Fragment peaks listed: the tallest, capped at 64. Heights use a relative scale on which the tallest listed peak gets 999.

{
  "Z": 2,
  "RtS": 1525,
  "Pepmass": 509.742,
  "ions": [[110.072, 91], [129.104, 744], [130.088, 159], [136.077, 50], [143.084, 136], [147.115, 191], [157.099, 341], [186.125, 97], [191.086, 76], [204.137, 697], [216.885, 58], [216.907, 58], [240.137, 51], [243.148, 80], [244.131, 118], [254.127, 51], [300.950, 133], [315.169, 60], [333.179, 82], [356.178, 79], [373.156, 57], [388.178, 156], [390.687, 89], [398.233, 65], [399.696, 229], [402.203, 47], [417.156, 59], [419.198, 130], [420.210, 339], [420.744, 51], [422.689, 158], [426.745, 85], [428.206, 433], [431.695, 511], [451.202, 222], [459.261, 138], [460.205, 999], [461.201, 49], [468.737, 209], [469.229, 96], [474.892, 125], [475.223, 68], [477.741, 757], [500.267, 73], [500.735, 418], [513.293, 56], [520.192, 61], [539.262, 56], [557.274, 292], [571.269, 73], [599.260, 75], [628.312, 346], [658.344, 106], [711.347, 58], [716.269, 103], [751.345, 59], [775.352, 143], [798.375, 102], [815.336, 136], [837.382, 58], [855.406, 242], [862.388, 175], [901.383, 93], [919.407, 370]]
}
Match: VGSM[+15.9949]AHSEGK (confidence 0.99)
Mods: oxidation on M4; Bonds covered: 9 of 9; Residues the ladder does not order: none
Fragment annotation: y9++ = 460.205; prec-CH4SO++ = 477.741; a2 = 129.104; y2 = 204.137; y8++ = 431.695; y9-CH4SO++ = 428.206; prec-H2O++ = 500.735; y9 = 919.407; y6 = 628.312; b2 = 157.099; y4 = 420.210; y5 = 557.274; y9-CH4SO = 855.406; y8-CH4SO++ = 399.696; y9-H2O++ = 451.202; y1 = 147.115; y8 = 862.388; y1-NH3 = 130.088; y8-H2O++ = 422.689; y7++ = 388.178; y7 = 775.352; b8 = 815.336; b3 = 244.131; y2-H2O = 186.125; y9-H2O = 901.383; imm(H) = 110.072; y3 = 333.179; y7-CH4SO++ = 356.178; b6 = 599.260; a6 = 571.269; y3-H2O = 315.169; b8-CH4SO = 751.345; y7-CH4SO = 711.347; b4-H2O = 373.156; y5-H2O = 539.262; y4-H2O = 402.203

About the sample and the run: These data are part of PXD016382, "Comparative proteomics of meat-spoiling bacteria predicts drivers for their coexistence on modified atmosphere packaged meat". Sample details: material: bacterial cells; medium: meat simulation medium; time: exponential growth phase. Protein digestion was performed with trypsin. Data were collected with HCD fragmentation on Q Exactive HF-X.